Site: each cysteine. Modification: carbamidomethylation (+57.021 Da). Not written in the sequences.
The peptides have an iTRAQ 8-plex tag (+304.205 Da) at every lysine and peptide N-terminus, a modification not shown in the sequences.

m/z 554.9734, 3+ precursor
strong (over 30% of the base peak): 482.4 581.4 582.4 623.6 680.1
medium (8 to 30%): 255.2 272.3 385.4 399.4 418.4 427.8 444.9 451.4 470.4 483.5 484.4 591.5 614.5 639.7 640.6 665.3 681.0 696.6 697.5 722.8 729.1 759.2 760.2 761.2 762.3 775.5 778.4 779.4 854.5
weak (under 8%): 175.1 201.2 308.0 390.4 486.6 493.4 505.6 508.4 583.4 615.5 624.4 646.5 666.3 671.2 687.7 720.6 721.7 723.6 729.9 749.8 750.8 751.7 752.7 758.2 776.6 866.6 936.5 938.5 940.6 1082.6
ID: IGGNEGIDVPIPR with a sodium ion in place of a proton (+21.982 Da) (unlocalised)
P(correct): 90%
Not ruled out: nothing close
Source protein: Far upstream element-binding protein 1 (Fubp1, Q32PX7); Location: 267-279; Observed mass: 1661.898 Da
Identified fragments: 175.1 is y1, 255.2 is y2-NH3, 272.3 is y2, 385.4 is y3, 390.4 is a1, 399.4 is b5++, 418.4 is b1, 427.8 is b6++, 482.4 is y4, 483.5 is y4 13C, 581.4 is y5, 582.4 is y5 13C, 591.5 is b9++, 614.5 is y12-H2O++, 623.6 is y12++, 646.5 is b4, 696.6 is y6 or b11++, 854.5 is b6, 866.6 is y8, 1082.6 is b8

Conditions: Source organism: Rattus rattus. Sample conditions: material: INS-1E insulinoma cells; strain: INS-1E. Enzymatic digestion was performed using trypsin. Tandem mass spectra were obtained on LTQ Orbitrap Velos by means of CID fragmentation. Expect fragment mass errors of up to 0.5 m/z.